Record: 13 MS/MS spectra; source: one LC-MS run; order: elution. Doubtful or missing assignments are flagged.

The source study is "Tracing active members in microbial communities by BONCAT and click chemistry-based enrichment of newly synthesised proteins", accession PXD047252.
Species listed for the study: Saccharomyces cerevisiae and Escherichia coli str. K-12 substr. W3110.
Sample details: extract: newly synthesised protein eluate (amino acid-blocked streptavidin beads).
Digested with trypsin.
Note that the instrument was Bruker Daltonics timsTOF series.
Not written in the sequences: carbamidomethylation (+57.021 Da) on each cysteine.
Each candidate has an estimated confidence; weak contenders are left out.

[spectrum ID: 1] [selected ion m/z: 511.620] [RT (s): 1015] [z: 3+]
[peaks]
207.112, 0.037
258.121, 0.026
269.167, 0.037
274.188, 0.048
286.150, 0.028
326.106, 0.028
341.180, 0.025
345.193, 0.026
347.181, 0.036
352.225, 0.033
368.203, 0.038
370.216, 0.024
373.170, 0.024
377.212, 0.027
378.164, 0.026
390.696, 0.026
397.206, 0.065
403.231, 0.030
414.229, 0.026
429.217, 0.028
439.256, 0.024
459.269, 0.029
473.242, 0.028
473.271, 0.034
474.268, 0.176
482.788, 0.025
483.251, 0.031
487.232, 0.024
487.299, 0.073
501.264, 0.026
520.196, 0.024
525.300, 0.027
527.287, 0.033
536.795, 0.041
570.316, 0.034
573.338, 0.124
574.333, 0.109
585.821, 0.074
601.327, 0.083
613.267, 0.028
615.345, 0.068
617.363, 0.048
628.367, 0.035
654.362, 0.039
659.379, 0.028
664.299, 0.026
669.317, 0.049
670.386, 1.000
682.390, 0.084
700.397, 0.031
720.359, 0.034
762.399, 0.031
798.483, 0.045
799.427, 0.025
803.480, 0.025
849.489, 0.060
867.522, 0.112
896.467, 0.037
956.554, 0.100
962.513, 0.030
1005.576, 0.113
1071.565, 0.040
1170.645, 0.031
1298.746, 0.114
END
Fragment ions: a2 207.11; y2 274.19; b3-H2O 345.19; internal-VDGT 373.17; internal-PVAE 397.21; y3 403.23; y4 474.27; y10-H2O++ 527.29; y5 573.34; y11++ 585.82; y6 670.39; y7 798.48; y9 956.55; y11 1170.65; y12 1298.75
Best hit: YAKVDGTKPVAEVR, 99%

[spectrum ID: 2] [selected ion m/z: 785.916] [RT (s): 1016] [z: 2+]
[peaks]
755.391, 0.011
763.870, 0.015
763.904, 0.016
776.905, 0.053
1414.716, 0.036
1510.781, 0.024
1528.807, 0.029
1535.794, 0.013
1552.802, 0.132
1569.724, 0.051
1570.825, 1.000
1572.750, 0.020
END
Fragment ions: prec-H2O++ 776.91; y13 1414.72; prec 1570.83
Best hit: REGRPSEGETLIAR, 60%

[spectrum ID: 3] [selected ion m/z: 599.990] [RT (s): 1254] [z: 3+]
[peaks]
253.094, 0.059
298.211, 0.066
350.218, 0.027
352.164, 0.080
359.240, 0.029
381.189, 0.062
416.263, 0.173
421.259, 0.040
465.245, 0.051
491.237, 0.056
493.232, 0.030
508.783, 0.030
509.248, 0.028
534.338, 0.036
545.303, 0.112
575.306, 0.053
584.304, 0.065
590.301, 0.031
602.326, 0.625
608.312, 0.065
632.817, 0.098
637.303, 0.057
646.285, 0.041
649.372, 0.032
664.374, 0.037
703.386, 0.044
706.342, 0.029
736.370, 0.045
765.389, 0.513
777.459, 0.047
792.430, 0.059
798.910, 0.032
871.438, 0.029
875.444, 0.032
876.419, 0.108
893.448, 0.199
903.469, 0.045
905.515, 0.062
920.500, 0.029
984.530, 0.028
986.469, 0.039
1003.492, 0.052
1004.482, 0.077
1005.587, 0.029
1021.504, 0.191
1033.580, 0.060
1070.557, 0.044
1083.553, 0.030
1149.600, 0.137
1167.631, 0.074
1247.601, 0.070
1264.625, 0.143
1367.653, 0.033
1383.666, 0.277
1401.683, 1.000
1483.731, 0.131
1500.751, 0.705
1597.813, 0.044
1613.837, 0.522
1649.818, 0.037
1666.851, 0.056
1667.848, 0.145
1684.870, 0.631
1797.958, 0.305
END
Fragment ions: internal-HD 253.09; b3 298.21; internal-IVH 350.22; y3 359.24; internal-HDK 381.19; y4 416.26; internal-IVHD 465.25; b9-NH3++ 508.78; internal-HDKQ 509.25; b5 534.34; y5 545.30; y10++ 575.31; y6 602.33; y11++ 632.82; b6 649.37; y7 765.39; b7 777.46; y14-NH3++ 798.91; y8-H2O 875.44; y8-NH3 876.42; y8 893.45; b8 905.52; y9-H2O 1003.49; y9-NH3 1004.48; a9 1005.59; y9 1021.50; b9 1033.58; y10 1149.60; y11-NH3 1247.60; y11 1264.63; y12-H2O 1383.67; y12 1401.68; y13-NH3 1483.73; y13 1500.75; y14 1613.84; y15-H2O 1666.85; y15-NH3 1667.85; y15 1684.87; prec 1797.96
Best hit: IAIVHDKQQYGEGLAR, 99%

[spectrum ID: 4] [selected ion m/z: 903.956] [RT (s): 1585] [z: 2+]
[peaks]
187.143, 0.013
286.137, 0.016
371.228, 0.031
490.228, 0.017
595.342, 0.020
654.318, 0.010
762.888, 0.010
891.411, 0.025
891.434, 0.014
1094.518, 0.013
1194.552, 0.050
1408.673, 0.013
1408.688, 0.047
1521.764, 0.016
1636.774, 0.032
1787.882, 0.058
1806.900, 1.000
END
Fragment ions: b3 286.14; y4 490.23; b6-H2O 595.34; y12++ 654.32; y8 891.41; y11 1194.55; y13 1408.69; y14 1521.76; y15 1636.77; prec 1806.90
Best hit: GLDITITTTAKSDEEGR, 90%

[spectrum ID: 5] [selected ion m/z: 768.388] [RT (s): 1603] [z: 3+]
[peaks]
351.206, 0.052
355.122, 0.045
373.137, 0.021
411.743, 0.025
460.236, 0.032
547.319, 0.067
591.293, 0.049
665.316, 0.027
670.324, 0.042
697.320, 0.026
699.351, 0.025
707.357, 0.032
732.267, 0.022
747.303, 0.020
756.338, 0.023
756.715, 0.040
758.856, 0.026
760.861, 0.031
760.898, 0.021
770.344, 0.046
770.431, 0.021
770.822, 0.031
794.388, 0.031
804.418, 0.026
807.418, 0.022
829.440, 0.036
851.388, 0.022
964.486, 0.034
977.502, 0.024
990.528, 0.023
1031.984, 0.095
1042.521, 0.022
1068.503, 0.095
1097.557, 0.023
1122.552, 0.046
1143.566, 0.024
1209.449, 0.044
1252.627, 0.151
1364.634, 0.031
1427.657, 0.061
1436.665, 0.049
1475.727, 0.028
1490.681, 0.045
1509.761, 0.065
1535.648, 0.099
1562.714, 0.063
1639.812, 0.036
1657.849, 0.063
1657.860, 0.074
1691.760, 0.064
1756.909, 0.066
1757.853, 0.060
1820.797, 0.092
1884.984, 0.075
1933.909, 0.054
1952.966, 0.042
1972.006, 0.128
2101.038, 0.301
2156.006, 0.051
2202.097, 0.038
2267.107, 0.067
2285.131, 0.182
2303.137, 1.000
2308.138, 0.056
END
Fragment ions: y3 351.21; y5 547.32; b10++ 591.29; b12++ 670.32; y6 707.36; y14++ 760.90; y7 794.39; y15++ 829.44; y9 964.49; y18-H2O++ 977.50; y19-NH3++ 1042.52; b9 1068.50; y11 1122.55; b11 1252.63; b14 1509.76; y15-H2O 1639.81; y15 1657.85; y16 1756.91; y17 1884.98; b18 1952.97; y18 1972.01; y19 2101.04; y20 2202.10; prec 2303.14
Best hit: TTESQVHRELASGLSCPVGFK, 99%

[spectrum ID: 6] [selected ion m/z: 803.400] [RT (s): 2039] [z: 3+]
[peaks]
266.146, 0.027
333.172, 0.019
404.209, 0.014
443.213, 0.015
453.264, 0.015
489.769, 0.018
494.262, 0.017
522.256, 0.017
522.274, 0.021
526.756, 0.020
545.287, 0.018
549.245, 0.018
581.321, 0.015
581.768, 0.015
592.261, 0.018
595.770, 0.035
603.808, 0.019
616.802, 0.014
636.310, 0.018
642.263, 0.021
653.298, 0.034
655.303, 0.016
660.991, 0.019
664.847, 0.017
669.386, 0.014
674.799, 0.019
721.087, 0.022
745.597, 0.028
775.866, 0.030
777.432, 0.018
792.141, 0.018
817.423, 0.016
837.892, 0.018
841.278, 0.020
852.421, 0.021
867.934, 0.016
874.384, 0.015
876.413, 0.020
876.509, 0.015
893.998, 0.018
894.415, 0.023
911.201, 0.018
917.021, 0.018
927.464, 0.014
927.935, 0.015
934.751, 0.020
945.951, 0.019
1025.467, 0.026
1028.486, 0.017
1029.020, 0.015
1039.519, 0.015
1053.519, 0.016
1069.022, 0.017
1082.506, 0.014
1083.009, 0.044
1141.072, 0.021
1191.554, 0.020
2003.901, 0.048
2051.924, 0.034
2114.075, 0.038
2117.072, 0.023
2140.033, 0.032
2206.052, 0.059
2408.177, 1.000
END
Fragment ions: y3 333.17; b4 453.26; y9-H2O++ 526.76; b5 581.32; b15++ 852.42; y9-NH3 1053.52; y19-NH3++ 1082.51; prec 2408.18
Best hit: ARPQQILESDAEDIHSWVEGK, 60%

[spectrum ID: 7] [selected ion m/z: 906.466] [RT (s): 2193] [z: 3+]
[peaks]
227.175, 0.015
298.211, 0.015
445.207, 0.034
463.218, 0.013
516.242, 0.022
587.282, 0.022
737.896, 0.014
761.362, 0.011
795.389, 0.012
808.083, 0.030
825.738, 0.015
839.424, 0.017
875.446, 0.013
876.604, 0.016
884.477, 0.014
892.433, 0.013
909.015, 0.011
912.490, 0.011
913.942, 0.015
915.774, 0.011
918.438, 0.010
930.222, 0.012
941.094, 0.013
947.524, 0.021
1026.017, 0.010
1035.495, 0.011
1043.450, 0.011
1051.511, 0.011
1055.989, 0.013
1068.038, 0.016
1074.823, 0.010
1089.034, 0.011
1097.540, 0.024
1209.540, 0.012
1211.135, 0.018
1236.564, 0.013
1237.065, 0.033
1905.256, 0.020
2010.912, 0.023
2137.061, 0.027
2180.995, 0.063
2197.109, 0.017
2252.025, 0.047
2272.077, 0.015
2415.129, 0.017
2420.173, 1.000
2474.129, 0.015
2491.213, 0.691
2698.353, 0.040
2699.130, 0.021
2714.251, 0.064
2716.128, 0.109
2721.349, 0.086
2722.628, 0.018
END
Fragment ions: b2 227.18; b3 298.21; y14++ 737.90; y9 947.52; y21-NH3++ 1089.03; y21++ 1097.54; y20 2137.06; y23 2420.17; y24 2491.21
Best hit: IIAPEGSDNAFQTSNPKIFAGGDIVR, 90%

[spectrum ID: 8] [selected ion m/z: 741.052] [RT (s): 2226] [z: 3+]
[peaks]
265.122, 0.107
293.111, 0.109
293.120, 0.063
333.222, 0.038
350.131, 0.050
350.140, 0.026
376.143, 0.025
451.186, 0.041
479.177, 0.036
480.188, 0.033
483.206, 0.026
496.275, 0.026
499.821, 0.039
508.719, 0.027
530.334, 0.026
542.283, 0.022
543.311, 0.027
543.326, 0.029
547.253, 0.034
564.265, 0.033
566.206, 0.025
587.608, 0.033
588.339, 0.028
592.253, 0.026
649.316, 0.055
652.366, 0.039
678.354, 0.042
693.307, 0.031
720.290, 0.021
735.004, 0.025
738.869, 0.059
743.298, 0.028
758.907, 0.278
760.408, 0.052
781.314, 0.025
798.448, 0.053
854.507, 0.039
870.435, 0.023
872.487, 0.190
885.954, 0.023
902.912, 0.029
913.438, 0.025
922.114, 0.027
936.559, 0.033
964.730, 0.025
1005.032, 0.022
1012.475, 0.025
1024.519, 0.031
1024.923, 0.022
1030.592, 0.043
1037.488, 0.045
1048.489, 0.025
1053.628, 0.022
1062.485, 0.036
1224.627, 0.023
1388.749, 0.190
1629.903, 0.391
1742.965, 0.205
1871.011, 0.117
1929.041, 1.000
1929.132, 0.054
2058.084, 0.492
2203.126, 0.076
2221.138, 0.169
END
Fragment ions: a2 265.12; b2 293.11; b3 350.13; b4 479.18; a5 564.27; b5 592.25; y13++ 758.91; y9 1030.59; y12 1388.75; y14 1629.90; y15 1742.97; y17 1929.04; y18 2058.08; prec 2221.14
Best hit: YEGEIIQSDRPGENILLFK, 90%

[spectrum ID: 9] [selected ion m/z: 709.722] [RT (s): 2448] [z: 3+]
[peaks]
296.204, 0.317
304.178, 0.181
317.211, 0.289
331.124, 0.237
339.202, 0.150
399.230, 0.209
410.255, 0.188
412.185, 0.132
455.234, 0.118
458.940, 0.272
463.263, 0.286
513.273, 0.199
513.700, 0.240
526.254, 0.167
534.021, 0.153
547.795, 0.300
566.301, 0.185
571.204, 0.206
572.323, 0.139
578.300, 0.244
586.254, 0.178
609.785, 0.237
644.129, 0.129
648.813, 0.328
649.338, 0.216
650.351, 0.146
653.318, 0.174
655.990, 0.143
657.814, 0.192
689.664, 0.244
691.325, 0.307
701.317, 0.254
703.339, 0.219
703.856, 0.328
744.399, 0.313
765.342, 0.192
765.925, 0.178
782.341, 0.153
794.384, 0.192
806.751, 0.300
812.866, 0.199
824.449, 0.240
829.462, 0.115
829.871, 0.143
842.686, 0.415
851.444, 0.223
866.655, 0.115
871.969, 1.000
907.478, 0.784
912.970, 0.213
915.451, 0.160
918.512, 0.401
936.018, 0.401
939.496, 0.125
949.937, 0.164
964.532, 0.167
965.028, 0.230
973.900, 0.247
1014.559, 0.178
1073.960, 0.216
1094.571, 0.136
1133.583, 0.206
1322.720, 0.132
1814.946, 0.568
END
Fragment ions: y5 578.30; y6 649.34; y14++ 765.93; y16++ 871.97; y17++ 907.48; y9 918.51; y19++ 1014.56; b12 1322.72
Best hit: VTIAPDDERVLLGVAGFQAR, 90%

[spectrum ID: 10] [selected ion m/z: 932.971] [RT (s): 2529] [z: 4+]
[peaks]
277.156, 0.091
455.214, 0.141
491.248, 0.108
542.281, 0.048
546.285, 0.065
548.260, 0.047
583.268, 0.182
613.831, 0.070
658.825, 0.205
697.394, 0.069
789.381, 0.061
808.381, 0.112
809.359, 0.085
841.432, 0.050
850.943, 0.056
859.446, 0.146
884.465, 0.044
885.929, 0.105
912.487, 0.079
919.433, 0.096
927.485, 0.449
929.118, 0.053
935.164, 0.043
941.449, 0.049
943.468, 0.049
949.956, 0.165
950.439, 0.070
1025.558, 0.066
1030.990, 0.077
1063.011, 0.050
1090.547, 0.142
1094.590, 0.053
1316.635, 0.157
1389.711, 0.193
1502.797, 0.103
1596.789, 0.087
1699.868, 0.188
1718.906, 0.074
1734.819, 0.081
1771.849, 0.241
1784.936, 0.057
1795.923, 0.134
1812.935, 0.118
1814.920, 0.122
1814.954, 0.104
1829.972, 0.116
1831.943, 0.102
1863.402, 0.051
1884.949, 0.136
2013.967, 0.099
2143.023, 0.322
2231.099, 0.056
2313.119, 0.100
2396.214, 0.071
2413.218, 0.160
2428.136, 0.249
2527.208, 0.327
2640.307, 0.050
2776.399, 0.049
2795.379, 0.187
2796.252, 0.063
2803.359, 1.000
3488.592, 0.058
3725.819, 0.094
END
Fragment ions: internal-PVEE 455.21; y4 546.29; internal-PVEEQ 583.27; b14++ 613.83; y11++ 658.83; b8 697.39; b18-NH3++ 850.94; b18++ 859.45; b11 912.49; y8 927.49; y16-NH3++ 941.45; y16++ 949.96; b12 1025.56; y9 1090.55; b13-H2O 1094.59; y11 1316.64; b15 1389.71; b16 1502.80; b18-H2O 1699.87; b19-H2O 1812.94; b24-NH3 2396.21; b24 2413.22
Best hit: KGGVNVAAGTGISNYINTIPVEEQPEYPGNLELER, 90%

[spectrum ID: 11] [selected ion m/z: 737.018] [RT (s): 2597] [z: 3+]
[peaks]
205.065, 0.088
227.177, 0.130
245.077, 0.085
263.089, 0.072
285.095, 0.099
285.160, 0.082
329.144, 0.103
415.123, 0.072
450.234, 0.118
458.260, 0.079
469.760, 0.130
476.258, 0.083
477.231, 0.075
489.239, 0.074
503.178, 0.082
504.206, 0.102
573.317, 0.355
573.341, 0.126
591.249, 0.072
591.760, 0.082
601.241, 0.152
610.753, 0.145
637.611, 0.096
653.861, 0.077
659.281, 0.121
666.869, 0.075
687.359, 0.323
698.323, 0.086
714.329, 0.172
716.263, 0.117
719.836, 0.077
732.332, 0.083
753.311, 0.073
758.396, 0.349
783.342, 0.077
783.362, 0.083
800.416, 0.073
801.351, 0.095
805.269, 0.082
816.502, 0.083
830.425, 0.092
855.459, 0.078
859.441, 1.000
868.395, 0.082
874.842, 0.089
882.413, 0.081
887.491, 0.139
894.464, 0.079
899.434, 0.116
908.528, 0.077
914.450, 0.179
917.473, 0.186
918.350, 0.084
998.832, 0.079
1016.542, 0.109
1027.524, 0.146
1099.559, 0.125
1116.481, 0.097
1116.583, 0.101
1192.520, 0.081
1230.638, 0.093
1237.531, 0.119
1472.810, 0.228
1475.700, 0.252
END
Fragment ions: y4 476.26; y5 573.32; y6 687.36; y7 758.40; y8 859.44; y11-NH3 1099.56; y11 1116.58
Best hit: FGLECGGSDGLSGITANPMLGR, 90%

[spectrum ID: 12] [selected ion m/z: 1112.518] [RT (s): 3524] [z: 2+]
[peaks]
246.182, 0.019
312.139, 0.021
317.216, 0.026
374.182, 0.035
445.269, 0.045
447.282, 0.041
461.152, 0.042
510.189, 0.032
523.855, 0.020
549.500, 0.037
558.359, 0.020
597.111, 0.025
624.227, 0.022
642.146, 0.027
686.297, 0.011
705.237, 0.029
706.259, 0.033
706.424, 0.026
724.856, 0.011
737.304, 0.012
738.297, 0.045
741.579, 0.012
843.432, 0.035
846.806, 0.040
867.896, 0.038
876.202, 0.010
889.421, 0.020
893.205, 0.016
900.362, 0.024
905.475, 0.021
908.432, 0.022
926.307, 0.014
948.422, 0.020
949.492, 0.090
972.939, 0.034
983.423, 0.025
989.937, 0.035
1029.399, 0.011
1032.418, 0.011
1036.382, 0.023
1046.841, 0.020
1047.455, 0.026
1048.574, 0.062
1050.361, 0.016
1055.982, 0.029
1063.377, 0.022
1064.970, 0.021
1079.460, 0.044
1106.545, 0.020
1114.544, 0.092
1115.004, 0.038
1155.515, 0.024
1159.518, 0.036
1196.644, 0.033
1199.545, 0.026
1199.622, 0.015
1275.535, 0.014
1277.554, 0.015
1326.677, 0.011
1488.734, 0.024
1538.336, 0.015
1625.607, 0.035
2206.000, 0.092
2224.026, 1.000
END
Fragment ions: y2 246.18; y3 317.22; y4 445.27; y5 558.36; b6 737.30; b7 900.36; y8 949.49; b8 1029.40; y17-NH3++ 1047.46; y9 1048.57; y17++ 1055.98; b10 1275.54; prec 2224.03
Best hit: ITDDEYYEFVDEFIQAVK, 90%

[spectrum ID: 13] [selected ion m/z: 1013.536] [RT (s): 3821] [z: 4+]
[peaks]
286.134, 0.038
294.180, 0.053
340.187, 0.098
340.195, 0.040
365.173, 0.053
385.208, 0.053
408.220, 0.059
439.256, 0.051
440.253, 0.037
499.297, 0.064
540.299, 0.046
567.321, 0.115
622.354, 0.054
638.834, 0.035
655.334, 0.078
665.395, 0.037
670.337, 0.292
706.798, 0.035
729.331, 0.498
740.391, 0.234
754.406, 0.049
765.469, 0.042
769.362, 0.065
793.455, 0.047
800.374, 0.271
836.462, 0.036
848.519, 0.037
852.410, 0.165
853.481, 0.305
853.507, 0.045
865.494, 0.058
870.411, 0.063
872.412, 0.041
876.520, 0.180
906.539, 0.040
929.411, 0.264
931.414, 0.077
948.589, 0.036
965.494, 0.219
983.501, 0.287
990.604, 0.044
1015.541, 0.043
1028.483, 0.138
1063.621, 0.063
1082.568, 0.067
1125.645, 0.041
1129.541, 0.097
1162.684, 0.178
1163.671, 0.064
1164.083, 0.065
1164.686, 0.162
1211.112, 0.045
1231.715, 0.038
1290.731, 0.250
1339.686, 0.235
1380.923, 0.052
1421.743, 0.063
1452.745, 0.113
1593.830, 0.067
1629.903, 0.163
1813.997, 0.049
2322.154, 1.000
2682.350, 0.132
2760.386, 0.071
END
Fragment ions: internal-PEI 340.19; y6++ 365.17; b4 385.21; internal-PLVE 439.26; internal-PITVE 540.30; y12++ 670.34; y6 729.33; b7 740.39; y7 800.37; b8-NH3 836.46; b8 853.48; y8 929.41; y9 1028.48; b10 1063.62; y10 1129.54; b11 1162.68; y23++ 1211.11; y12 1339.69; y13 1452.75; y22 2322.15; y26 2760.39
Best hit: DVAVLNQLPLVEPEIVPVGATIDDTLPITVEAPEACPR, 80%; else DVAVLNQLPLVQPEIVPVGATIDDTLPITVEAPEACPR selected as M+1, 10%
More than one peptide fits the precursor and some of the fragments.